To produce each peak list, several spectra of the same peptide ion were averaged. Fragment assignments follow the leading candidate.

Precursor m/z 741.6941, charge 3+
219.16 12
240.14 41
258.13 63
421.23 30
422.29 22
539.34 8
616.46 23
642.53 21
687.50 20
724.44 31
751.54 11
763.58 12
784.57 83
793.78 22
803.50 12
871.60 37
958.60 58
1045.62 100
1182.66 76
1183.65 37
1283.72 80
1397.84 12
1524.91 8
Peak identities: 616.46 y5, 687.50 y6 +A, 784.57 y7 +P, 871.60 y8 +S, 958.60 y9 +S, 1045.62 y10 +S, 1182.66 y11 +H, 1283.72 y12 +T, 642.53 y12^2, 1524.91 y14 +QI, 258.13 b3-18, 421.23 b4-18, 1183.65 y11 13C
Best match: SSTYYPQITHSSSPALAEQR
Confidence: fairly confident, 90%
Modifications: none; Monoisotopic mass: 2222.0604 Da; Bond coverage: 9 of 19; Order not shown by the fragments: S1-P6, Q7-I8, L16-R20

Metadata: The sample was sourced from Zea mays. Method used for fragmentation: HCD. The fragment scans are low resolution (about ±0.5 m/z).